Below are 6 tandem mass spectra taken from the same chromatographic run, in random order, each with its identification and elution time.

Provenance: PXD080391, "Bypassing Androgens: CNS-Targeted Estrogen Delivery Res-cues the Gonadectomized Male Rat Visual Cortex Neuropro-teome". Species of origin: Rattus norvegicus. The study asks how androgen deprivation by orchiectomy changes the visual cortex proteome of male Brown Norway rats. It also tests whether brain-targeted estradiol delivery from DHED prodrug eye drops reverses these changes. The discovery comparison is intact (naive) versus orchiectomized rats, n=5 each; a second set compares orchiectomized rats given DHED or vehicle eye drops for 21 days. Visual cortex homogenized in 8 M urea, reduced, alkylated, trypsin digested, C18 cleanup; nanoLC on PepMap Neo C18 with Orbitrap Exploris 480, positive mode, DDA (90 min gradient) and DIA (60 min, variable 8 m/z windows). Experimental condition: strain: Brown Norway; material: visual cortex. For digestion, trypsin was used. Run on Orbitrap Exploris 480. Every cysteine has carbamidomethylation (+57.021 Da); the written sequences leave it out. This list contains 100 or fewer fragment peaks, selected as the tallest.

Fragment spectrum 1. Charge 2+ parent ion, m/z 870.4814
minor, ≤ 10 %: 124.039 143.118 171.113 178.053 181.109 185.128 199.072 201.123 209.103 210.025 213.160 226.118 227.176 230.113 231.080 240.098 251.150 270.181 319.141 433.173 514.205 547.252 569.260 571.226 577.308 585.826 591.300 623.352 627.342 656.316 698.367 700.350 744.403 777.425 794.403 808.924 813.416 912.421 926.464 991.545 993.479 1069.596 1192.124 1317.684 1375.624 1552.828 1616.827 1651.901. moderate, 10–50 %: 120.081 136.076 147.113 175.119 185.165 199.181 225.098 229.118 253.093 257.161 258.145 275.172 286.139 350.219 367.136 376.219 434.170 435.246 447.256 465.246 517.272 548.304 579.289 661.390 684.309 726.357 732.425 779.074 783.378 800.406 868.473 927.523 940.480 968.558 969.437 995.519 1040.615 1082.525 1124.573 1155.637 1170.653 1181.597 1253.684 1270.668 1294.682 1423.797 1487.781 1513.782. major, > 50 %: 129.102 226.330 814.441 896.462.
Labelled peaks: y8 = 814.441, y9 = 927.523, y12 = 1270.668, y5 = 517.272, a2 = 199.181, y10 = 1040.615, y15 = 1513.782, y1 = 175.119, y11 = 1155.637, b2 = 227.176, b7 = 700.350
Assignment: LIGSVDDLLPSLPASSR
Assignment confidence: high
Next best: none close
Probably co-isolated: VIHDNFGIVEGLM[Oxidation]TTVHAITATQK, charge 3, m/z 871.12; its peaks: y1 = 147.113, b2 = 213.160, y2 = 275.172, b3 = 350.219, y3 = 376.219, y4 = 447.256, b4 = 465.246, y5 = 548.304, b5 = 579.289, y6 = 661.390, b6 = 726.357, y7 = 732.425, b7 = 783.378, b8 = 896.462, y9 = 968.558, y10 = 1069.596, b10 = 1124.573, y11 = 1170.653, b11 = 1181.597, b12 = 1294.682, y12 = 1317.684, y14 = 1487.781, y15 = 1616.827
tR = 84.6 min

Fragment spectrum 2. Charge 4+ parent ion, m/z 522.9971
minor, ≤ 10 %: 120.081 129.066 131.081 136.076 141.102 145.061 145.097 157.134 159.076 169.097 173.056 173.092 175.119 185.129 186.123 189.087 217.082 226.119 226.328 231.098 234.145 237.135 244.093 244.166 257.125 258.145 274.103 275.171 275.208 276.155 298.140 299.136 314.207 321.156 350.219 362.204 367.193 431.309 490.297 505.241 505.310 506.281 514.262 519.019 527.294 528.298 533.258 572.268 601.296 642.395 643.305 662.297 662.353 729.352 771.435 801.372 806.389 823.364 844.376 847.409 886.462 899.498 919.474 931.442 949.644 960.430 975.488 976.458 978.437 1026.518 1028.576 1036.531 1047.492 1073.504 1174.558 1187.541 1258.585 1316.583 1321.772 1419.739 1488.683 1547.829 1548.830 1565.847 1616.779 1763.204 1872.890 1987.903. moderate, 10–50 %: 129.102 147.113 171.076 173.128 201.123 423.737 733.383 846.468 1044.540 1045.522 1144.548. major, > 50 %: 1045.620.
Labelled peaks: y1-18 = 129.102, y1 = 147.113, y10 = 1144.548, b2 = 217.082, y8 = 976.458, a2 = 189.087, y2-18 = 258.145, y2 = 276.155, y9 = 1047.492, b3 = 274.103, y14 = 1616.779, y18 = 1987.903, y17 = 1872.890, y13 = 1488.683, b6 = 601.296, y4 = 533.258, y5 = 662.297, y7 = 847.409, y11 = 1258.585
Assignment: TDGAQKTENPAEGKEQEEK
Assignment confidence: high
Next best: none close
Probably co-isolated: SILAGDKTNK, charge 2, m/z 523.80; its peaks: b2 = 201.123, b3 = 314.207, y3 = 362.204, y4 = 490.297, y7 = 733.383, y8 = 846.468
tR = 17.0 min

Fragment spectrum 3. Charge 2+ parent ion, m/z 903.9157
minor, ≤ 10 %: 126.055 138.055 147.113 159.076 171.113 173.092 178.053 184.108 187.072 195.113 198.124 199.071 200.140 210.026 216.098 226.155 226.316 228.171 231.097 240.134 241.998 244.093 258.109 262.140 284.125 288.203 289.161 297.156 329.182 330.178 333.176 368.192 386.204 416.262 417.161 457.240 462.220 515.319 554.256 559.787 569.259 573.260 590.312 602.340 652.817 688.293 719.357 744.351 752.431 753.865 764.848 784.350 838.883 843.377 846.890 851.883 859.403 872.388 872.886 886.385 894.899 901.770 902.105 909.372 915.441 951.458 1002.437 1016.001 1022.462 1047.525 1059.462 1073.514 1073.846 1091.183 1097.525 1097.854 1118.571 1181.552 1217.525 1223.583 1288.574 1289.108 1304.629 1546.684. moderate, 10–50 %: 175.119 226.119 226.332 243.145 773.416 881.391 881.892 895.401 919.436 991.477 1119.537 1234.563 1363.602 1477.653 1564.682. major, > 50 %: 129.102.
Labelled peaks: y13 = 1564.682, b2-17 = 226.119, y12 = 1477.653, y10 = 1234.563, y8 = 991.477, y9 = 1119.537, b2 = 243.145, prec-17^2 = 895.401, y1 = 175.119, y11 = 1363.602, y14^2 = 846.890, prec-18^2 = 894.899, y4 = 602.340, b3 = 330.178, b6 = 688.293, y3 = 416.262, y13-18 = 1546.684, b5 = 573.260, y2 = 288.203, y10-17 = 1217.525
Assignment: NKSNEDQSMGNWQIR
Assignment confidence: high
Next best: none close
tR = 42.0 min

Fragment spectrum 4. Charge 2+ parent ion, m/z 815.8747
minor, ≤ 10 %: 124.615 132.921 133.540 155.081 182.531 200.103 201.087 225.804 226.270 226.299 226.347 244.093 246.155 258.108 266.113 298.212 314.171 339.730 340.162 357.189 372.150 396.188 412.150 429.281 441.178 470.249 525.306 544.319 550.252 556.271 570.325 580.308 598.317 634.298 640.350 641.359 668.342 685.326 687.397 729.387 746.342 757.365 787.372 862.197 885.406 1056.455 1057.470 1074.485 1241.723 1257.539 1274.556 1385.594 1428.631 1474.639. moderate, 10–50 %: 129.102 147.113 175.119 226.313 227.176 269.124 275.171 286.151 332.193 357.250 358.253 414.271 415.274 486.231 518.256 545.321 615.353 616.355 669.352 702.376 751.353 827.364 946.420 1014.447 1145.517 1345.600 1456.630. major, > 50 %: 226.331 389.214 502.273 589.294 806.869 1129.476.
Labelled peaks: prec-18^2 = 806.869, y4 = 502.273, b10 = 1129.476, y13^2 = 751.353, y1 = 175.119, y10 = 1145.517, b9 = 1014.447, y12 = 1345.600, b2-17 = 269.124, b4 = 486.231, b13 = 1456.630, y8 = 946.420, b2 = 286.151, b3-17 = 340.162, b12 = 1385.594, int(QE) = 258.108, y11 = 1274.556, y9 = 1074.485, int(AE) = 201.087, a13 = 1428.631, b8 = 885.406, int(AQ) = 200.103, b11 = 1257.539, y6 = 746.342, b3 = 357.189, b6 = 685.326, int(DQQ) = 372.150, y2 = 246.155, int(DQ) = 244.093
Assignment: ERAEAQEAEDQQAR
Assignment confidence: high
Next best: none close
tR = 18.5 min

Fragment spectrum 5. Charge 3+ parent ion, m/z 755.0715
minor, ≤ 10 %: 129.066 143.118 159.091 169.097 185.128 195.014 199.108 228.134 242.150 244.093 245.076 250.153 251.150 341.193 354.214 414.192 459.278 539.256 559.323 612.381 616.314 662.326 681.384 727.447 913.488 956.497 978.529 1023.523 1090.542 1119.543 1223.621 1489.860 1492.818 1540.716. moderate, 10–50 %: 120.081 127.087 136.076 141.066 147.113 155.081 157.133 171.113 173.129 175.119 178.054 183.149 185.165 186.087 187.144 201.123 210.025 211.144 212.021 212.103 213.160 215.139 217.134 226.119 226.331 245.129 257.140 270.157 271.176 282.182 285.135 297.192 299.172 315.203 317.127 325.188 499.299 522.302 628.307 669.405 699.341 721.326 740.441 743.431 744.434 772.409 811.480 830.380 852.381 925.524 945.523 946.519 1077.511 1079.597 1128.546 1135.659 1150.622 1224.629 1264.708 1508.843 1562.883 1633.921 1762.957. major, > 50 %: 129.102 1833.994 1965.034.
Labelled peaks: y18 = 1833.994, y19 = 1965.034, y4 = 499.299, y6 = 669.405, y11 = 1135.659, y1 = 175.119, b3 = 186.087, y7 = 740.441, a4 = 271.176, b12 = 1128.546, y9 = 925.524, y17 = 1762.957, y8 = 811.480, y16 = 1633.921, b4 = 299.172, y15 = 1562.883, b10 = 956.497, int(GAI) = 242.150, y4^2 = 250.153, y5 = 612.381
Assignment: GGAIMAEAVRGDPLNAAGLPLNR
Assignment confidence: high
Next best: none close
Probably co-isolated: GPAVGIDLGTTYSCVGVFQHGK, charge 3, m/z 755.04; its peaks: y1 = 147.113, b2 = 155.081, b3 = 226.119, b4 = 325.188, y3 = 341.193, y7 = 772.409, y14 = 1540.716
tR = 72.8 min

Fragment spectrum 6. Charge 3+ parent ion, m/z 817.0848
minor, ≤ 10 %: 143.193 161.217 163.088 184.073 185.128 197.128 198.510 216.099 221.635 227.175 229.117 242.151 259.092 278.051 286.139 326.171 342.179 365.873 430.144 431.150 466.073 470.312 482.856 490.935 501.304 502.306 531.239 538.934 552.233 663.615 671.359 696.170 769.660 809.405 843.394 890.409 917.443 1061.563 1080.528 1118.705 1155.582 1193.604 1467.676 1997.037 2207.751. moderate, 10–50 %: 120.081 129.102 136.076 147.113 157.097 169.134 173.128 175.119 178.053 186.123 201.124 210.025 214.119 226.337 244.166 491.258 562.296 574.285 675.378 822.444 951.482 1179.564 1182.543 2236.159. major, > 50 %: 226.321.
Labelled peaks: a2 = 186.123, imm F = 120.081, y19 = 2236.159, y5 = 562.296, b2 = 214.119, y4 = 491.258, y6 = 675.378, y7 = 822.444, y8 = 951.482, y1 = 175.119, b10 = 1155.582, y10 = 1193.604, y9 = 1080.528, int(RLVT) = 470.312
Assignment: NVDTNQDRLVTLEEFLASTQR
Assignment confidence: high
Next best: none close
tR = 87.7 min